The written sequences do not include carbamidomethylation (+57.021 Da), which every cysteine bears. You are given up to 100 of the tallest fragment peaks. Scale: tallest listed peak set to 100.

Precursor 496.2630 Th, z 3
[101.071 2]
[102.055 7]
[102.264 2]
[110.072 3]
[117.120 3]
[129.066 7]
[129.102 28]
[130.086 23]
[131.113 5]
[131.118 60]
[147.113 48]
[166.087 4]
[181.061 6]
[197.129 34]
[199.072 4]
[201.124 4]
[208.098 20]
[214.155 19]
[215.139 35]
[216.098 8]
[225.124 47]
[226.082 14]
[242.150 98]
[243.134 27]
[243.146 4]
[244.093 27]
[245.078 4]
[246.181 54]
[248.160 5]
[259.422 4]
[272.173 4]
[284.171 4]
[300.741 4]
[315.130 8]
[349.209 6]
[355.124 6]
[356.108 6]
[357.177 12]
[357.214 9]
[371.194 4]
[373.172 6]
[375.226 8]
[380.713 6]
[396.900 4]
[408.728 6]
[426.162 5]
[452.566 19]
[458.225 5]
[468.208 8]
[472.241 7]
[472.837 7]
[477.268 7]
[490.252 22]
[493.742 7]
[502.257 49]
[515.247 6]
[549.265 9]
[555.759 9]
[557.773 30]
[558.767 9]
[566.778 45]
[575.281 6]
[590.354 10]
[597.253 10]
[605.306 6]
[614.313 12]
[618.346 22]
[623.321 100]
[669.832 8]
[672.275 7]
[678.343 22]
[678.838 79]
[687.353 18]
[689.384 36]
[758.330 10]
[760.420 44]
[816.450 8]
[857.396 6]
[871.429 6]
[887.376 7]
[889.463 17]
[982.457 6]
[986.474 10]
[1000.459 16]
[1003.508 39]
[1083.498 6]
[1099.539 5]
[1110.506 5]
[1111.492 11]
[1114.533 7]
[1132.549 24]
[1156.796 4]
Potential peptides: {"LQIENEAAKDEVK": "99%"}
Modifications: none
Mass error: -0.2 ppm
Matched intensity: 72%
Backbone bonds with an ion: 12 of 12
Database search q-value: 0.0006
From protein: Kinesin heavy chain isoform 5C (KIF5C, O60282)
Residues: 473-485
Measured neutral mass: 1485.767 Da
Fragment annotation:
623.321 y11++
242.150 b2
678.838 y12-NH3++
246.181 y2
502.257 y9++
147.113 y1
225.124 b2-NH3
566.778 y10++
760.420 y7
1003.508 y9
689.384 y6
215.139 internal IE-CO
557.773 y10-H2O++
129.102 y1-H2O
243.134 internal IE
244.093 internal EN
1132.549 y10
130.086 y1-NH3
490.252 y4
678.343 y12-H2O++
618.346 y5
214.155 a2
687.353 y12++
889.463 y8
226.082 internal EN-H2O
357.177 internal IEN
614.313 y11-H2O++
986.474 y9-NH3
357.214 y3-H2O
315.130 internal NEA
216.098 internal EN-CO
375.226 y3
1114.533 y10-H2O
493.742 y9-NH3++
102.055 immonium E
472.241 y4-H2O
380.713 y7++
373.172 internal KDE
371.194 internal QIE
245.078 internal DE
101.071 immonium Q

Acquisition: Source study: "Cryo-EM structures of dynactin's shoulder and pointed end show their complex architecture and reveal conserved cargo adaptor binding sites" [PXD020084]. Sample species: Homo sapiens. Conditions of this sample: run type: fraction series; material: purified dynactin complex from brain; treatment: BS3 crosslinking; dose: 1.5 mM BS3; time: 2 hours crosslinking at 4 °C; extract: strong cation exchange crosslink enrichment; fraction: SCX fractions 16-17. Cleavage enzyme: trypsin. The experiment used Orbitrap Fusion Lumos as its mass spectrometer.